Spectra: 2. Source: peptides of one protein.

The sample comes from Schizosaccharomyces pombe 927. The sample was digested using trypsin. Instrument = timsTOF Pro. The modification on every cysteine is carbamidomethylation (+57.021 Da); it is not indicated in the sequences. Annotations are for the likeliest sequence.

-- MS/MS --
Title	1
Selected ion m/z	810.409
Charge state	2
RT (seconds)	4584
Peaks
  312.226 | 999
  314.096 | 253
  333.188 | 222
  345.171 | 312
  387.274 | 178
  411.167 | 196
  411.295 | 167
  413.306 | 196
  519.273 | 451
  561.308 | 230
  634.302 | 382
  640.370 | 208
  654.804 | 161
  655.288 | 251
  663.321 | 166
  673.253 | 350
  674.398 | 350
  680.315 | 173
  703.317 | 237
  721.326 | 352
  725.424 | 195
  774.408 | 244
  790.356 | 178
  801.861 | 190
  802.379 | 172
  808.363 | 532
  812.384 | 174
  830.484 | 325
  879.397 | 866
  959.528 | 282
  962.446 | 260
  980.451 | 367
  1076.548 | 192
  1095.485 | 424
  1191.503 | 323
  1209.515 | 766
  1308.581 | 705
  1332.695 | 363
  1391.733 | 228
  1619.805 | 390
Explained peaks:
333.188,y2
519.273,y3
634.302,y4
721.326,y5
808.363,y6
879.397,y7
980.451,y8
1095.485,y9
1209.515,y10
1308.581,y11
654.804,y11++
312.226,b3
411.295,b4
640.370,b6
703.317,y5-H2O
790.356,y6-H2O
962.446,y8-H2O
1191.503,y10-H2O
1619.805,precursor
Putative peptide: VVIVNDTASSDWWK (confidence 99%)

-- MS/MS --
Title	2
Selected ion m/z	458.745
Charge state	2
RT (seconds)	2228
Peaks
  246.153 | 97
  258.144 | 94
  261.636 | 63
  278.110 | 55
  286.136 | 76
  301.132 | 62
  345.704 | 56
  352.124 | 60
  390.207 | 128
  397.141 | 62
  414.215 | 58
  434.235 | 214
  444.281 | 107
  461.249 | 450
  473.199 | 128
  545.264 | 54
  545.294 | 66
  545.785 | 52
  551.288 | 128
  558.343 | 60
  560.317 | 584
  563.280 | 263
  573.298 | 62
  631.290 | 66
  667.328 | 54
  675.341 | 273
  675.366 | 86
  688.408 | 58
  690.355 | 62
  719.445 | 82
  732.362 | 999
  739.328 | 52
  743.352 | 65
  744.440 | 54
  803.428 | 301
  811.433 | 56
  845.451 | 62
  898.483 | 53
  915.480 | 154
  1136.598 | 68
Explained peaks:
246.153,y2
390.207,y4
461.249,y5
560.317,y6
675.341,y7
732.362,y8
845.451,y9
414.215,y9-H2O++
Putative peptide: ALGDVAGSAR (confidence 99%)

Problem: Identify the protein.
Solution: Actin cytoskeleton-regulatory complex protein sla1 (sla1, O13736).

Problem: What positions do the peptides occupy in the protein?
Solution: ALGDVAGSAR (432-441), VVIVNDTASSDWWK (535-548).

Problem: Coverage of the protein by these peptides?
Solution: 2% (24 of 1420 residues).